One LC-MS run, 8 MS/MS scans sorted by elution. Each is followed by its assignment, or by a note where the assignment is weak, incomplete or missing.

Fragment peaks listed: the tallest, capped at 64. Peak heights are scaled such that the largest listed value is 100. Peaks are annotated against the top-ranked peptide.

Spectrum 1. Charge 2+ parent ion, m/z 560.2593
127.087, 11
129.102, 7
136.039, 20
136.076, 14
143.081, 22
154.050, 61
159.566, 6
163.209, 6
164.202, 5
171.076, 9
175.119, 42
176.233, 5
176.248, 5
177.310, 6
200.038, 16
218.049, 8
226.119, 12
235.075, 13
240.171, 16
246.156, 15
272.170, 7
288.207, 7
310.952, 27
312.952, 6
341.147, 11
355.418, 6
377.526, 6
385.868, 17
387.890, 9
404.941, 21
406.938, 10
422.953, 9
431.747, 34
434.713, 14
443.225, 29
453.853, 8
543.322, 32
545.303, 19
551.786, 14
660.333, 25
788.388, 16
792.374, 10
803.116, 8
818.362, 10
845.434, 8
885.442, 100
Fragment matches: y1 (175.119) | y4 (545.303) | y5 (660.333) | y6 (788.388) | y7 (885.442) | y7^2+ (443.225) | b2 (235.075) | y7-NH3^2+ (434.713) | b2-CH4SO (171.076) | internal-PQD (341.147)
Peptide: SM[Oxidation]PQDLQER
Match probability: 85%
PTMs: oxidation on M2
Mass error: +1.3 ppm
Explained intensity: 36%
Order not shown by the fragments: S1-M2, L6-E8

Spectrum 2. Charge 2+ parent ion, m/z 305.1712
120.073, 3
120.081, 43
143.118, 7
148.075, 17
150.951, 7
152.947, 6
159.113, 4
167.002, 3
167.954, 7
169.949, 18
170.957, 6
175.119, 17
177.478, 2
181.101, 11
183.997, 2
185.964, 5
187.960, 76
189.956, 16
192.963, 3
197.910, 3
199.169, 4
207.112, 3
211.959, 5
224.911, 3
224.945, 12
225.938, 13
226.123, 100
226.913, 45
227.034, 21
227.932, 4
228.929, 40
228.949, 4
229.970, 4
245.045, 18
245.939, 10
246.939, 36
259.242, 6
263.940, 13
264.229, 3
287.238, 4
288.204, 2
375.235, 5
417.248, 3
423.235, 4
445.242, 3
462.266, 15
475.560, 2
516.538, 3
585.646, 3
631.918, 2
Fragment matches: no assignments
Peptide: unknown

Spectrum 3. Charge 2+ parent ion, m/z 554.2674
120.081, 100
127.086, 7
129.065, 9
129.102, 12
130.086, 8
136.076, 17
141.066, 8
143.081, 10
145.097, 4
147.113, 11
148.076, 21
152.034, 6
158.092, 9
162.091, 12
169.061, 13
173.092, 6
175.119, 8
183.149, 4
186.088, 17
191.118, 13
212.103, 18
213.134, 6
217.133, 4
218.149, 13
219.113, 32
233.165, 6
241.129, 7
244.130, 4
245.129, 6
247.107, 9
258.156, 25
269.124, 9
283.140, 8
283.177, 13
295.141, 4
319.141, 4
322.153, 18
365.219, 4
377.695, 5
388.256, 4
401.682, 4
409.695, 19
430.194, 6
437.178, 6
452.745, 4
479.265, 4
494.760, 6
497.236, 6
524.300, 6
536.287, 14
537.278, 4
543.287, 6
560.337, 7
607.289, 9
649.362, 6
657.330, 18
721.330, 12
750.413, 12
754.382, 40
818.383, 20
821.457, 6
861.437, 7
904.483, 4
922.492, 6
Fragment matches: y1 (175.119) | y2 (322.153) | y3 (437.178) | y5 (607.289) | y6 (721.330) | y7 (818.383) | y7^2+ (409.695) | b2 (143.081) | y1-NH3 (158.092) | y2-CH4SO (258.156) | y5-CH4SO (543.287) | y5-H2O^2+ (295.141) | y6-CH4SO (657.330) | y7-CH4SO (754.382) | y7-CH4SO^2+ (377.695) | internal-PNA (283.140) | internal-PNAVD (497.236) | immonium F (120.081)
Peptide: AAFPNAVDM[Oxidation]R
Match probability: 90%
PTMs: oxidation on M9
Mass error: +2.1 ppm
Explained intensity: 44%
Order not shown by the fragments: A6-V7
Further peaks fit a co-eluting peptide: GQTATLGNFAK, charge 2, m/z 554.29; its peaks: y1 (147.113) | b2 (186.088) | y2 (218.149) | y3 (365.219) | y4 (479.265) | y7 (750.413) | y8 (821.457)

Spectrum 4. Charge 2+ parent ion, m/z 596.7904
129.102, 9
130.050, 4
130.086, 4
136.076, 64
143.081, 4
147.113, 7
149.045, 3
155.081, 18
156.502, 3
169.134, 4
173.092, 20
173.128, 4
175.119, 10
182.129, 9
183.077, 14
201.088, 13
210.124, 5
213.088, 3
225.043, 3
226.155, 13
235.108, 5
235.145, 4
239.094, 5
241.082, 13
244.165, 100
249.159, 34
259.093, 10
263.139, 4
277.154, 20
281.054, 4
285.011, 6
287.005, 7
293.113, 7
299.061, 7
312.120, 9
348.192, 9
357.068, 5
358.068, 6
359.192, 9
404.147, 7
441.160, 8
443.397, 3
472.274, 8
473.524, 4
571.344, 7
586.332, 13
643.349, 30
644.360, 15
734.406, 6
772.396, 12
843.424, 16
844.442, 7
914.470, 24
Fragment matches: y1 (147.113) | y2 (244.165) | y3 (359.192) | y4 (472.274) | y5 (571.344) | y6 (734.406) | b2 (201.088) | y1-H2O (129.102) | y1-NH3 (130.086) | y2-H2O (226.155) | b2-H2O (183.077) | b3-H2O (312.120) | b4-H2O (441.160) | a2 (173.092) | internal-DP (213.088) | internal-YV-CO (235.145) | internal-EE-H2O (241.082) | internal-EE (259.093) | internal-YV (263.139) | internal-EY (293.113) | immonium Y (136.076)
Peptide: EAEEYVIDPK
Match probability: 99%
PTMs: none
Mass error: +0.3 ppm
Explained intensity: 52%
Order not shown by the fragments: E1-A2

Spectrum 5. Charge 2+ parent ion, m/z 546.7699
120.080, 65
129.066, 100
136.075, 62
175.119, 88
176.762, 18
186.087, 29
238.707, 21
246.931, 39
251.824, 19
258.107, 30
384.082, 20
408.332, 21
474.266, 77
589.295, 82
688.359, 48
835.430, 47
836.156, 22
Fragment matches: y1 (175.119) | y4 (474.266) | y5 (589.295) | y6 (688.359) | y7 (835.430) | b2 (129.066) | b3 (258.107) | immonium F (120.080)
Peptide: GAEFVDALDR
Match probability: 99%
PTMs: none
Mass error: +0.5 ppm
Explained intensity: 68%
Order not shown by the fragments: G1-A2, A7-D9

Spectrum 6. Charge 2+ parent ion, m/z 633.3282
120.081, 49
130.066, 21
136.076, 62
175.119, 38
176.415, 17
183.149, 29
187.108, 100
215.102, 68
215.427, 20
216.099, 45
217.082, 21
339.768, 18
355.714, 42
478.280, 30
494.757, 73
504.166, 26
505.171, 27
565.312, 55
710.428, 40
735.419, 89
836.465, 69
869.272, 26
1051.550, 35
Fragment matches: y1 (175.119) | y4 (478.280) | y5 (565.312) | y7 (735.419) | y8 (836.465) | y10 (1051.550) | b2 (215.102) | a2 (187.108) | internal-SQ (216.099) | immonium F (120.081)
Peptide: DVSQTGISGFVR
Match probability: 98%
PTMs: none
Mass error: +0.5 ppm
Explained intensity: 58%
Order not shown by the fragments: D1-V2, S3-Q4, G6-I7, G9-V11

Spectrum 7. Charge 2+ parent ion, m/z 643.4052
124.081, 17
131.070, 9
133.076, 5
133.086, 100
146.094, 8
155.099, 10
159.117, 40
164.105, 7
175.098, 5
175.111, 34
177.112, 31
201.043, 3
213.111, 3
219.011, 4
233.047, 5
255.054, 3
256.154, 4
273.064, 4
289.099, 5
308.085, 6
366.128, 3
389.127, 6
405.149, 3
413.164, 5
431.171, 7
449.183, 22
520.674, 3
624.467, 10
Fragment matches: no assignments
Peptide: unknown

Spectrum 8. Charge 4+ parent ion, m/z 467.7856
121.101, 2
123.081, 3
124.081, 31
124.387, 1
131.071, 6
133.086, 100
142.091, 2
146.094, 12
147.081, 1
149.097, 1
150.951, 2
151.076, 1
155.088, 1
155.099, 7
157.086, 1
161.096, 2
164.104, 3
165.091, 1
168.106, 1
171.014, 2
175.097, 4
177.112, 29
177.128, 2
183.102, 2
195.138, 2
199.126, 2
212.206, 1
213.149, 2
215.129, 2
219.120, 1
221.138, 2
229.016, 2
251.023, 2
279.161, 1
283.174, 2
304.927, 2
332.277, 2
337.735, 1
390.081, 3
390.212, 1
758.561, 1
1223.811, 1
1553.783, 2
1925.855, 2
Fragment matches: no assignments
Peptide: no confident match

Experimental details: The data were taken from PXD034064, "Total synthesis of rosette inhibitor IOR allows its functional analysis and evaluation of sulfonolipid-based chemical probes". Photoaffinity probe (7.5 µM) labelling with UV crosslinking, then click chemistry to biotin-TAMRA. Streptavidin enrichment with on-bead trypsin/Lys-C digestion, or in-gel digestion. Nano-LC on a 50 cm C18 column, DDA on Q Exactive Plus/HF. The protease used was trypsin.